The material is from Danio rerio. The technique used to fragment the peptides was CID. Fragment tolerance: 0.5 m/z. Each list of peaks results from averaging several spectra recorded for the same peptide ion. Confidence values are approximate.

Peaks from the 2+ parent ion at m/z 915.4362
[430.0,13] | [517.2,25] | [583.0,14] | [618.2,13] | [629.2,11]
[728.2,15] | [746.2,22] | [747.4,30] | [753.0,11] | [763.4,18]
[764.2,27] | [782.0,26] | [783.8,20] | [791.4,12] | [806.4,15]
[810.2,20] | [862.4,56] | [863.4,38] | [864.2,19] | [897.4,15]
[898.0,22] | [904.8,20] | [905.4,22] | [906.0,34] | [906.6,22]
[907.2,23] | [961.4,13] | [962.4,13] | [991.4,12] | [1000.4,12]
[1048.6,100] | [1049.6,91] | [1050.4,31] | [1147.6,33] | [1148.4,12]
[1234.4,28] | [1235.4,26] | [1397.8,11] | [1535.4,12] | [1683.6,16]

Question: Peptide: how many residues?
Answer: Number of residues: 17.

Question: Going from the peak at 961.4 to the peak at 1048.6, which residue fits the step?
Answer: The match is serine (S): gap 87.2, residue mass 87.0.

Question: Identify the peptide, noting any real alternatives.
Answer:
#1 TDESYSVSVDETSAVLK 0.99

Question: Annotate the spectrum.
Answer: y4+ at 430.0 | y5+ at 517.2 | y6+ at 618.2 | y7+ at 747.4 | y8+ at 862.4 | y9+ at 961.4 | y10+ at 1048.6 | y11+ at 1147.6 | y12+ at 1234.4 | y13+ at 1397.8 | b7+ at 782.0 | b16+ at 1683.6 | b7-H2O+ at 764.2 | p-H2O++ at 906.0 | y8+ 13C at 863.4 | y11+ 13C at 1148.4 | y12+ 13C at 1235.4

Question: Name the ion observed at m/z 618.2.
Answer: Peak m/z 618.2 -> y6+: the last 6 residues (TSAVLK), charge 1+.